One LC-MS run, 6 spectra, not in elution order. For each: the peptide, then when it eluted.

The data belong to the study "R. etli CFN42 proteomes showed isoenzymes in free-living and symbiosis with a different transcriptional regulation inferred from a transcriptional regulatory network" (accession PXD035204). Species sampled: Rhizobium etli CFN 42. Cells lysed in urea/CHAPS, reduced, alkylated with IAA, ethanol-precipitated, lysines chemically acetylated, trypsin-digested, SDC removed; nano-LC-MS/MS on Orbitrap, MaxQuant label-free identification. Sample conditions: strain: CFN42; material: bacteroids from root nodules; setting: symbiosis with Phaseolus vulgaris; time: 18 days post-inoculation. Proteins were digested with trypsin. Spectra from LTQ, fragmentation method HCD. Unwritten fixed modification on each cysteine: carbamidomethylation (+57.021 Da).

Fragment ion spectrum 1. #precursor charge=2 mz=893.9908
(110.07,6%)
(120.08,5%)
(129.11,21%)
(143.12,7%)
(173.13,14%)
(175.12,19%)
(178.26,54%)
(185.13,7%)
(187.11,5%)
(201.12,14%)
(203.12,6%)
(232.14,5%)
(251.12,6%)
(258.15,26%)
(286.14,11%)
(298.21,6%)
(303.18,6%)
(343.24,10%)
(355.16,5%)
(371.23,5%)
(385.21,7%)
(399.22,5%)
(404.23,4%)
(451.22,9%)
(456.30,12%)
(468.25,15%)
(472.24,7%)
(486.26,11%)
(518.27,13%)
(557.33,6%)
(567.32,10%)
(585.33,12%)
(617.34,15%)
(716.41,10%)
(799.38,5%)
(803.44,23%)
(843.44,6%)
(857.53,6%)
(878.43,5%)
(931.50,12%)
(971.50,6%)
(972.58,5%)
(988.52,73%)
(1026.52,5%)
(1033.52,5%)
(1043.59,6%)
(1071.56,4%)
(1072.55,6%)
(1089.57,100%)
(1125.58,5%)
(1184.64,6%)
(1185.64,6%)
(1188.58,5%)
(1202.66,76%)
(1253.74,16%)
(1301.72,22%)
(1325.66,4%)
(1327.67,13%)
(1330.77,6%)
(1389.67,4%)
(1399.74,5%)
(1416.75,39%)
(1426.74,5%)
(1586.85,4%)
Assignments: y1 = 175.12 | y2 = 232.14 | y3 = 303.18 | y4 = 404.23 | y5 = 518.27 | y6 = 617.34 | y7 = 716.41 | y8 = 803.44 | y9 = 931.50 | y10 = 988.52 | y11 = 1089.57 | y12 = 1202.66 | y13 = 1301.72 | y14 = 1416.75 | y16 = 1586.85 | b2 = 201.12 | b3 = 258.15 | b4 = 371.23 | b5 = 486.26 | b6 = 585.33 | b11 = 1071.56 | y10-NH3 = 971.50 | y11-NH3 = 1072.55 | y12-H2O = 1184.64 | b5-H2O = 468.25 | b6-H2O = 567.32 | a2 = 173.13 | a4 = 343.24 | a6 = 557.33 | SV internal = 187.11 | GID internal = 286.14 | GIDV internal = 385.21 | LGID internal = 399.22 | y12-H2O iso1 = 1185.64
Plausible peptides:
1. SLGIDVLTGQSVVNTAGR 0.99
Elution time: 144.3 minutes

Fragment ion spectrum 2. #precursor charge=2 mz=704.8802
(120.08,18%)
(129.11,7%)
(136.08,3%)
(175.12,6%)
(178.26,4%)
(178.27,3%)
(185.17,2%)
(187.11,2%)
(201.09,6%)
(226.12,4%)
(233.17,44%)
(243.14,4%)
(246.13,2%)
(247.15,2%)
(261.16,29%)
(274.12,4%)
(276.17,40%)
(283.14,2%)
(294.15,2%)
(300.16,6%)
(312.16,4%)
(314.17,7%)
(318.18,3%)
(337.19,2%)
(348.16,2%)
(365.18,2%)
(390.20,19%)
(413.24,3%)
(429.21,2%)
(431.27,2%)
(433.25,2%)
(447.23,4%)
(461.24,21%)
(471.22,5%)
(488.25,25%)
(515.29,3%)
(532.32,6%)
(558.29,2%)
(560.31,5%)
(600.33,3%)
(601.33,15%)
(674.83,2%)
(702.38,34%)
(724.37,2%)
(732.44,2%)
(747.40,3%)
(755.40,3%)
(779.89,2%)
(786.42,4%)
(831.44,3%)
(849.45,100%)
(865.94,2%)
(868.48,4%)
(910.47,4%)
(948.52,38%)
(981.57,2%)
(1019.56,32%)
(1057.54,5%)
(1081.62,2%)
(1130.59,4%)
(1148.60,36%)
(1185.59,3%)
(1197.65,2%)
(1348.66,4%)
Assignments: y1 = 175.12 | y2 = 276.17 | y4 = 488.25 | y5 = 601.33 | y6 = 702.38 | y7 = 849.45 | y8 = 948.52 | y9 = 1019.56 | y10 = 1148.60 | b2 = 261.16 | b3 = 390.20 | b4 = 461.24 | b5 = 560.31 | y4-NH3 = 471.22 | y7-H2O = 831.44 | y10-H2O = 1130.59 | a2 = 233.17 | a4 = 433.25 | a5 = 532.32 | EA internal = 201.09 | LE internal = 243.14 | VF internal = 247.15 | EAV internal = 300.16 | LEA internal = 314.17 | AVF internal = 318.18 | LEAV internal = 413.24 | EAVF internal = 447.23 | imm. F = 120.08
Plausible peptides:
1. FLEAVFTLPDTR 0.99
Elution time: 162.8 minutes

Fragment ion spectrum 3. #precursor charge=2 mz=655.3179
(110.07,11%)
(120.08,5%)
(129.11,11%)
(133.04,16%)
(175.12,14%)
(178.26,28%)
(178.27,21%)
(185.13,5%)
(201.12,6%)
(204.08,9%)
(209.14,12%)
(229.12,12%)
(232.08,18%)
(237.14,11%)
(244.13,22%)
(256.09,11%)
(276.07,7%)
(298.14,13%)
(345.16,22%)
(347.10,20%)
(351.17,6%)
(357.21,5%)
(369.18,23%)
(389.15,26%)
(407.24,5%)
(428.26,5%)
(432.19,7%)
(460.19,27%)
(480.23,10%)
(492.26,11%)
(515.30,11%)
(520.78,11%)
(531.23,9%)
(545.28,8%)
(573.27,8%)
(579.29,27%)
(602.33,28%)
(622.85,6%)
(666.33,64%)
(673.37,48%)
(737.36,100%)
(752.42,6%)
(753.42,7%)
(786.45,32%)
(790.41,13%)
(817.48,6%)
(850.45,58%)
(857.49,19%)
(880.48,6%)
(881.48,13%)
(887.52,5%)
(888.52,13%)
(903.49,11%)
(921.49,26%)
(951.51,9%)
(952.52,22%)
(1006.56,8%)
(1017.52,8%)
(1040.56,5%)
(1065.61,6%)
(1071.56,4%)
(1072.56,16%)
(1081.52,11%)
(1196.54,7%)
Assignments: y1 = 175.12 | y4 = 492.26 | y5 = 579.29 | y6 = 666.33 | y7 = 737.36 | y8 = 850.45 | y9 = 921.49 | y10 = 1081.52 | y11 = 1196.54 | b2 = 229.12 | b3 = 389.15 | b4 = 460.19 | b5 = 573.27 | y4-CH4SO = 428.26 | y5-CH4SO = 515.30 | y6-CH4SO = 602.33 | y7-CH4SO = 673.37 | y8-CH4SO = 786.45 | y9-CH4SO = 857.49 | y10-CH4SO = 1017.52 | a2 = 201.12 | a4 = 432.19 | a5 = 545.28 | AL internal = 185.13 | CA-CO internal = 204.08 | CA internal = 232.08 | DC internal = 276.07 | CAL internal = 345.16 | DCA internal = 347.10 | imm. C(cam) = 133.04
Plausible peptides:
1. LDCALASSGIM[+15.9949]R 0.99
Elution time: 77.9 minutes

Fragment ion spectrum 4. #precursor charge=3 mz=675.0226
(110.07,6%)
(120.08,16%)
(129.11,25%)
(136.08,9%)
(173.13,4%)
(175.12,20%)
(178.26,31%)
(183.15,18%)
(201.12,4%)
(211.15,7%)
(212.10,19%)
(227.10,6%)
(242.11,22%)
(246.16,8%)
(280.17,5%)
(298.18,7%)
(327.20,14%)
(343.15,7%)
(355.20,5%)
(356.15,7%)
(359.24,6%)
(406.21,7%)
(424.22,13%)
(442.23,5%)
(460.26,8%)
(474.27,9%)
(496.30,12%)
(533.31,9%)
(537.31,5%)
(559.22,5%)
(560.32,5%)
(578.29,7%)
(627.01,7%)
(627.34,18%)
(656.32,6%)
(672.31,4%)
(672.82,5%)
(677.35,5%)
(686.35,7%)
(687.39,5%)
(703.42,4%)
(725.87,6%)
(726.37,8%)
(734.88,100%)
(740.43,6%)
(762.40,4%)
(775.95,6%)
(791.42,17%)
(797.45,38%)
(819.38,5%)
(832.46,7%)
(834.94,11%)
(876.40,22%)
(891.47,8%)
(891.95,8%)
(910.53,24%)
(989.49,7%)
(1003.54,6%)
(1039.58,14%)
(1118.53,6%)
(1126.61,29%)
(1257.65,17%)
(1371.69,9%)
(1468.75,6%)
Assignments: y1 = 175.12 | y2 = 246.16 | y3 = 359.24 | y4 = 496.30 | y5 = 627.34 | y6 = 740.43 | y7 = 797.45 | y8 = 910.53 | y9 = 1039.58 | y10 = 1126.61 | y11 = 1257.65 | y12 = 1371.69 | y12²⁺ = 686.35 | y13 = 1468.75 | y13²⁺ = 734.88 | y14²⁺ = 791.42 | y15²⁺ = 834.94 | y17³⁺ = 627.01 | b3 = 242.11 | b4 = 355.20 | b5 = 442.23 | y13-H2O²⁺ = 725.87 | y13-NH3²⁺ = 726.37 | b5-H2O = 424.22 | b6-H2O = 537.31 | a4 = 327.20 | LS-CO internal = 173.13 | PL-CO internal = 183.15 | LS internal = 201.12 | PL internal = 211.15 | PN internal = 212.10 | PLS-H2O internal = 280.17 | PLS internal = 298.18 | PNM internal = 343.15 | PNMSE internal = 559.22 | PNMSEL internal = 672.31 | imm. H = 110.07
Plausible peptides:
1. SGPLSLPNMSELGLMHIAR 0.99
Elution time: 161.3 minutes

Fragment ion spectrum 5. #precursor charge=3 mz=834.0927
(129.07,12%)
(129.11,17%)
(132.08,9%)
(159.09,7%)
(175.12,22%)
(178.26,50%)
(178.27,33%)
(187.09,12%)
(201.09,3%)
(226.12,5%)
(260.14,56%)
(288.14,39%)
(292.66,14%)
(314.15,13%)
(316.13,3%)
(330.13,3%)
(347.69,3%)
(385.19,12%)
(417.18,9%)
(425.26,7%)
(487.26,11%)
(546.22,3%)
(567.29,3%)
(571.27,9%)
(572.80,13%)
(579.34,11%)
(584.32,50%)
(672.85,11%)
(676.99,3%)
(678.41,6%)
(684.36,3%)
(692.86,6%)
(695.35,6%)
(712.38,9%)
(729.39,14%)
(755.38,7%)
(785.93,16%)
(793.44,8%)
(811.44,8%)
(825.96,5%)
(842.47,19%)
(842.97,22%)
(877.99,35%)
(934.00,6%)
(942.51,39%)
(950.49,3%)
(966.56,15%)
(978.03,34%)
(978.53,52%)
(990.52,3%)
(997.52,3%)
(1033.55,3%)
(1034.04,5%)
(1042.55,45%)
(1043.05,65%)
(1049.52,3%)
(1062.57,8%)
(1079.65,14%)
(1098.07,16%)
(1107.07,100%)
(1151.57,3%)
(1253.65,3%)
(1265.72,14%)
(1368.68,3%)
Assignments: y1 = 175.12 | y3 = 425.26 | y9²⁺ = 572.80 | y11²⁺ = 672.85 | y12²⁺ = 729.39 | y13²⁺ = 785.93 | y14²⁺ = 842.47 | y15²⁺ = 877.99 | y16²⁺ = 942.51 | y17²⁺ = 978.03 | y18²⁺ = 1042.55 | y19²⁺ = 1107.07 | b2 = 288.14 | b3 = 417.18 | b4 = 546.22 | y8-NH3 = 990.52 | y16-NH3²⁺ = 934.00 | y18-H2O²⁺ = 1033.55 | y18-NH3²⁺ = 1034.04 | y19-H2O²⁺ = 1098.07 | a2 = 260.14 | EA internal = 201.09 | WE internal = 316.13 | EEA internal = 330.13 | imm. W = 159.09 | y14²⁺ iso1 = 842.97 | y17²⁺ iso1 = 978.53 | y18²⁺ iso1 = 1043.05
Plausible peptides:
1. TWEEAEALLIAEHPAREEHIR 0.99
Elution time: 116.1 minutes

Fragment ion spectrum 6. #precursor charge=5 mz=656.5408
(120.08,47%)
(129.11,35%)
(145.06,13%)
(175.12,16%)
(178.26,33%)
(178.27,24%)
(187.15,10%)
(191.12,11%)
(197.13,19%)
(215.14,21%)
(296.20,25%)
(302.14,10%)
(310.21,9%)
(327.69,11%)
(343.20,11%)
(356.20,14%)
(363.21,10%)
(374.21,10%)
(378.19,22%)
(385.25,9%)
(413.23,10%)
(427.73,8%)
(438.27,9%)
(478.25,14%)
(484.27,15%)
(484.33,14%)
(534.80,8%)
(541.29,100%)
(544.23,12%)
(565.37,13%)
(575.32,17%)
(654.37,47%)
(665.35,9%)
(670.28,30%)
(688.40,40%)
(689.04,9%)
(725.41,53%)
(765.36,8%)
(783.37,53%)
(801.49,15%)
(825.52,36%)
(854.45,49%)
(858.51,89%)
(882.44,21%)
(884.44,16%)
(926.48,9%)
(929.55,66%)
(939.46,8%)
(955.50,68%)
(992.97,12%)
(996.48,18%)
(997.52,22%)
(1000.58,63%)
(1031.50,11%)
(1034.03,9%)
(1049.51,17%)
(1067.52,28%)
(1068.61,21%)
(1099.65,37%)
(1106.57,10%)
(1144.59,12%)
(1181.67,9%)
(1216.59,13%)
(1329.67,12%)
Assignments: y1 = 175.12 | y3 = 413.23 | y4 = 484.27 | y5 = 541.29 | y6 = 654.37 | y6²⁺ = 327.69 | y7 = 725.41 | y7²⁺ = 363.21 | y8 = 854.45 | y8²⁺ = 427.73 | y9 = 955.50 | y9²⁺ = 478.25 | y10²⁺ = 534.80 | y11 = 1181.67 | y19³⁺ = 689.04 | b2 = 145.06 | b7 = 670.28 | b8 = 783.37 | b9 = 882.44 | b10 = 939.46 | b11 = 996.48 | b12 = 1067.52 | b20²⁺ = 992.97 | b21²⁺ = 1049.51 | b8-H2O = 765.36 | TEA internal = 302.14 | imm. F = 120.08
Plausible peptides:
1. SGESTHALVGGAFAAERPDMILLTEAIGAHTR 0.99
Likely interfering peptide: ITVAAGILTDLAR [z=2] - b2 = 215.14 | b4 = 385.25 | y5 = 575.32 | y6 = 688.40 | y7 = 801.49 | y8 = 858.51 | y9 = 929.55 | y10 = 1000.58 | y11 = 1099.65
Elution time: 153.9 minutes